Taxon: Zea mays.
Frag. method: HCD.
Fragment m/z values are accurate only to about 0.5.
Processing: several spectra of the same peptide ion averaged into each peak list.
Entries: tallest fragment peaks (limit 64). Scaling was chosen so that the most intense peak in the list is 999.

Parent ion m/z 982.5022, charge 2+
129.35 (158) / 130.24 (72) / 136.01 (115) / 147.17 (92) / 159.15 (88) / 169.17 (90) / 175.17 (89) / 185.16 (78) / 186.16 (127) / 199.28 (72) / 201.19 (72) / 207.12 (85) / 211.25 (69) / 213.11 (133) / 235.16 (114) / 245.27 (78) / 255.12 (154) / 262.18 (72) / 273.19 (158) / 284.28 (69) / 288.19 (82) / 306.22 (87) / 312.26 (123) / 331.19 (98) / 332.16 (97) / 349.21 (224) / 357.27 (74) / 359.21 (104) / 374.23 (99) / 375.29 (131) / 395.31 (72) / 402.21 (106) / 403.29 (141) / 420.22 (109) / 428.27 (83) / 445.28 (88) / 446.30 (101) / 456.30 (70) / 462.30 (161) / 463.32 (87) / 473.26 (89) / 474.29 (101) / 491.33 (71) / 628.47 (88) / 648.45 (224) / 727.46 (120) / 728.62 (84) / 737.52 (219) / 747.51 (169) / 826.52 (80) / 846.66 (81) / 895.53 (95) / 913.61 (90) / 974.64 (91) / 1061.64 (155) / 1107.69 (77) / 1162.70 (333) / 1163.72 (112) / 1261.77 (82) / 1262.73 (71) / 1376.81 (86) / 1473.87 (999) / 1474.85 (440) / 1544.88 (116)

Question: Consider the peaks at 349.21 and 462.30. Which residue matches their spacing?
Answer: The observed gap, 113.09, agrees with the residue mass of leucine or isoleucine (L/I), 113.08.

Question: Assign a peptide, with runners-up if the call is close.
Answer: ANSFAPDVTSQVVSVLSDK
Match confidence: confident

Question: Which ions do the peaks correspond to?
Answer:
ion	m/z
y(1)+	147.17
y(2)+	262.18
y(3)+	349.21
y(4)+	462.30
y(6)+	648.45
y(7)+	747.51
y(9)+	974.64
y(10)+	1061.64
y(11)+	1162.70
y(12)+	1261.77
y(13)+	1376.81
y(14)+	1473.87
y(14)++	737.52
y(15)+	1544.88
b(2)+	186.16
b(3)+	273.19
b(4)+	420.22
b(5)+	491.33
y(3)-H2O+	331.19
y(4)-NH3+	445.28
b(2)-NH3+	169.17
b(3)-H2O+	255.12
b(4)-H2O+	402.21
b(4)-NH3+	403.29
b(5)-H2O+	473.26
b(5)-NH3+	474.29
y(8)+ or y(16)++	846.66
y(11)+ isotope	1163.72
y(12)+ isotope	1262.73
y(14)+ isotope	1474.85

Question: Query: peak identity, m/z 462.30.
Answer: The ion y(4)+ gives the peak at m/z 462.30; it corresponds to the last 4 residues (LSDK), charge 1+.

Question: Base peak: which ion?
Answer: At m/z 1473.87 the ion is y(14)+, which denotes the last 14 residues (PDVTSQVVSVLSDK), charge 1+.

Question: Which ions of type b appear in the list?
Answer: b2, b3, b4 and b5.

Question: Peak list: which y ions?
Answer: y1, y2, y3, y4, y6, y7, y9, y10, y11, y12, y13, y14 and y15.